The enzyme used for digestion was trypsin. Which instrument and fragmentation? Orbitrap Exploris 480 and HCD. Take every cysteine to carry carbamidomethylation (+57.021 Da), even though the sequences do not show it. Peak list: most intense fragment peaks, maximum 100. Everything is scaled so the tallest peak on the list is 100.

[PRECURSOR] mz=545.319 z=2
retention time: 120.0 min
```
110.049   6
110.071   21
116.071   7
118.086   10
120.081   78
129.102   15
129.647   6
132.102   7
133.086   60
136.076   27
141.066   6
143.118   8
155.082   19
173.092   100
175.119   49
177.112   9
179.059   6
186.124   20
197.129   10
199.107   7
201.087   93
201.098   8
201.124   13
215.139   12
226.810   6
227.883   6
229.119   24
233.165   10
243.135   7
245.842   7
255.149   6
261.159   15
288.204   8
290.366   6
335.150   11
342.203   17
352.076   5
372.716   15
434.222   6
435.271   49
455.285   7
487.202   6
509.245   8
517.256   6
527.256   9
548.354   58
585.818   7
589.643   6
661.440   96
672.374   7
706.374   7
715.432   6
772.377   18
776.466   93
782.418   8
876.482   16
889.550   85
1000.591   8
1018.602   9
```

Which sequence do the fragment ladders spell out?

The precursor, m/z 545.319 with charge state 2+, has neutral mass 1088.623 Da.

y ladder, starting at 19.018 for water plus a proton, read from the C-terminus:
y1 175.119: +156.101 = R
y2 288.204: +113.085 = L/I
y3 435.271: +147.067 = F
y4 548.354: +113.083 = L/I
y5 661.440: +113.086 = L/I
y6 776.466: +115.026 = D
y7 889.550: +113.084 = L/I
y8 1018.602: +129.052 = E
MH+ exceeds the last y ion by 71.03, corresponding to A

The matched peptide reads AELDLIFLR and has a calculated mass of 1088.623 Da. Caveat: nothing in these steps tells L from I.

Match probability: 99%
Annotated peaks:
173.09,a2
661.44,y5
776.47,y6
201.09,b2
889.55,y7
120.08,imm. F
548.35,y4
435.27,y3
175.12,y1
229.12,internal-LD
342.20,internal-LDL
261.16,internal-IF
201.12,internal-LD-CO
215.14,internal-EL-CO
233.17,internal-IF-CO
1018.60,y8
1000.59,y8-H2O
288.20,y2
455.29,internal-LDLI
243.14,internal-EL